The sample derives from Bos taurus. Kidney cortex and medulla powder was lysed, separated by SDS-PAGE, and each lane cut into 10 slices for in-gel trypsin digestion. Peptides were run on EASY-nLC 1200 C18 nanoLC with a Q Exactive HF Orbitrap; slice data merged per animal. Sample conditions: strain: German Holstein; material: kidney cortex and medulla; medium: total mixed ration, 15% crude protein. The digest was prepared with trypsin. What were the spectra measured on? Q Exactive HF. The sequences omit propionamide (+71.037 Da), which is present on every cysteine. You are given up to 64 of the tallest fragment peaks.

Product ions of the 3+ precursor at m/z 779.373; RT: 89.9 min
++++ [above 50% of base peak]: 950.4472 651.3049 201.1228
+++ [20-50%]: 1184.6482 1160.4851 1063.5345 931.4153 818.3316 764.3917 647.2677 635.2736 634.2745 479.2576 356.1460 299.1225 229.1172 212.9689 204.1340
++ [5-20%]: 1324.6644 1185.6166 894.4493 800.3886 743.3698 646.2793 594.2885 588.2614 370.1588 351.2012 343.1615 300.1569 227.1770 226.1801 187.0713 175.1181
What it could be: {"DLNPEEFWEIIGELGDGAFGK": "99%"}
Elemental formula: C107H154N24O35; Theoretical neutral mass: 2335.1008 Da; Explained intensity: 63%; Source protein: non-specific serine/threonine protein kinase (SLK, G3X696); Residues: 27-47; Precursor neutral mass: 2335.097 Da; Order not fixed by the main ion series: D1-L2, P4-E9, G12-E13, G17-A18, G20-K21
Marked peaks:
204.1340 y(2)
351.2012 y(3)
479.2576 y(5)
594.2885 y(6)
651.3049 y(7)
764.3917 y(8)
950.4472 y(10)
1063.5345 y(11)
229.1172 b(2)
343.1615 b(3)
1160.4851 b(9)
634.2745 y(7)-NH3
201.1228 a(2)
187.0713 int. GE
356.1460 int. PEE
818.3316 int. PEEFWE